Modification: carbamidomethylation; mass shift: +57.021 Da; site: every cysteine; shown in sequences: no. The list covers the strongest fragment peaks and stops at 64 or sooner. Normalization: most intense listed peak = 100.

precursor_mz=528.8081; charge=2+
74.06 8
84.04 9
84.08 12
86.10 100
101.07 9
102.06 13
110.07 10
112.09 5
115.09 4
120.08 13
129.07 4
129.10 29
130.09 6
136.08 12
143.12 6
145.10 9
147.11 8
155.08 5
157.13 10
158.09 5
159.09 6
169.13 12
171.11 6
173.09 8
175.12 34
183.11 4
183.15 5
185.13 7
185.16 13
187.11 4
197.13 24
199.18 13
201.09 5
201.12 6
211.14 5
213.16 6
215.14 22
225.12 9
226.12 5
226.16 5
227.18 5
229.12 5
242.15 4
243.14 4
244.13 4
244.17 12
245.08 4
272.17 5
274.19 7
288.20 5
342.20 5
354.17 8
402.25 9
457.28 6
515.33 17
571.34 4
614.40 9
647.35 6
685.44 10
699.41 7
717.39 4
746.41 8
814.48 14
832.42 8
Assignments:
| m/z | ion |
|---|---|
| 175.12 | y1+ |
| 274.19 | y2+ |
| 402.25 | y3+ |
| 515.33 | y4+ |
| 614.40 | y5+ |
| 685.44 | y6+ |
| 814.48 | y7+ |
| 243.14 | b2+ |
| 158.09 | y1-NH3+ |
| 225.12 | b2-H2O+ |
| 354.17 | b3-H2O+ |
| 102.06 | a1+ |
| 215.14 | a2+ |
| 143.12 | int. AV-CO |
| 171.11 | int. AV |
| 173.09 | int. EA-CO |
| 185.16 | int. VL-CO |
| 201.09 | int. EA |
| 213.16 | int. VL |
| 242.15 | int. LQ |
| 84.04 | Imm-E-H2O |
| 86.10 | Imm-L/I |
| 101.07 | Imm-Q |
| 112.09 | Imm-R-NH3 |
Peptide: EIEAVLQVR
Est. probability: 0.99
Calculated monoisotopic mass: 1055.5975 Da; Share of listed intensity explained: 51%; Protein match: Uncharacterized protein (OGH68_12150, A0ABY6I598); Taxon: Streptomyces peucetius; Neutral mass: 1055.602 Da; Order not shown by the fragments: E1-I2

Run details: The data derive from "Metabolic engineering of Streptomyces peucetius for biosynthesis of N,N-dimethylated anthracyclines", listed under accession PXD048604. Source organism: Streptomyces peucetius subsp. caesius. The protein sample was treated with trypsin for digestion. Fragmentation: HCD; instrument: Q Exactive HF.